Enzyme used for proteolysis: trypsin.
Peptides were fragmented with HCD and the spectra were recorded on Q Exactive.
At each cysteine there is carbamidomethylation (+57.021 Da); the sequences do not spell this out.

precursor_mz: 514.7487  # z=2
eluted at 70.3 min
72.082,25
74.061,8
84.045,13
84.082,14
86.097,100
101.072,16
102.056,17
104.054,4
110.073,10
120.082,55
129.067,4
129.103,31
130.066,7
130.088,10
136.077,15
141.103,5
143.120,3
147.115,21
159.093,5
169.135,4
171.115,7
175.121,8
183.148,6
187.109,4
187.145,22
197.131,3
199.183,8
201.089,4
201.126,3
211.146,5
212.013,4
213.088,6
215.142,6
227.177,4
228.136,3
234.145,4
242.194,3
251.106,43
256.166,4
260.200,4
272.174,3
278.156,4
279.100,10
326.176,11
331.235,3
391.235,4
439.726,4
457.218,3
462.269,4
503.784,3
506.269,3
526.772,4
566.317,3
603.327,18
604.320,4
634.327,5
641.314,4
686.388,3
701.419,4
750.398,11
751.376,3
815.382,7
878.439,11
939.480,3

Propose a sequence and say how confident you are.
DYFPDLMK 99%

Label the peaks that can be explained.
y1 147.115
y2 278.156
y3 391.235
y4 506.269
y5 603.327
y6 750.398
b2 279.100
y1-18 129.103
y1-17 130.088
a2 251.106
internal PD 213.088
internal PDL 326.176
internal PDLM 457.218
imm K-17 84.082
imm L/I 86.097
imm M 104.054
imm F 120.082
imm Y 136.077

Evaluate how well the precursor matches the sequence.
Referenced to the computed m/z of 514.7415, the error is +14.0 ppm.

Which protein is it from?
Actin-histidine N-methyltransferase (SETD3, Q86TU7), residues 77 to 84.

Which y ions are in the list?
y1, y2, y3, y4, y5 and y6.